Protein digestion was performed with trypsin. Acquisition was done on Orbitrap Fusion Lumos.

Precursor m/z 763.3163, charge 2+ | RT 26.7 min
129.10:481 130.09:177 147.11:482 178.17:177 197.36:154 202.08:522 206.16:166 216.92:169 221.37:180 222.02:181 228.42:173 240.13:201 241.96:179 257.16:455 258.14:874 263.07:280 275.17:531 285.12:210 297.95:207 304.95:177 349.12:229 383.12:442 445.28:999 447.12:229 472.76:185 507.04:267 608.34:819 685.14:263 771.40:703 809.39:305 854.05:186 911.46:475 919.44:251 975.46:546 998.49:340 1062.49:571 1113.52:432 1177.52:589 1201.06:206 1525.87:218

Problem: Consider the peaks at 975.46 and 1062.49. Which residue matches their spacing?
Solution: Subtraction gives 87.03, which matches the residue mass of serine (S) (87.03).

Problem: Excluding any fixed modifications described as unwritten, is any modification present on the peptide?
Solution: Yes. Modification entry: oxidation on M3 and oxidation on M7.

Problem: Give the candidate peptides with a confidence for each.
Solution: SNM[+15.9949]DSGM[+15.9949]YYGIQK (99%)

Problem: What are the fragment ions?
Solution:
y1-H2O: 129.10
y1-NH3: 130.09
y1: 147.11
b2: 202.08
y2-H2O: 257.16
y2-NH3: 258.14
internal M[+15.9949]D: 263.07
y2: 275.17
b3-CH4SO: 285.12
b3: 349.12
y4: 445.28
b4-NH3: 447.12
y5: 608.34
y6: 771.40
y8-CH4SO: 911.46
y8: 975.46
y9-CH4SO: 998.49
y9: 1062.49
y10-CH4SO: 1113.52
y10: 1177.52

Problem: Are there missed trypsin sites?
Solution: Count: 0.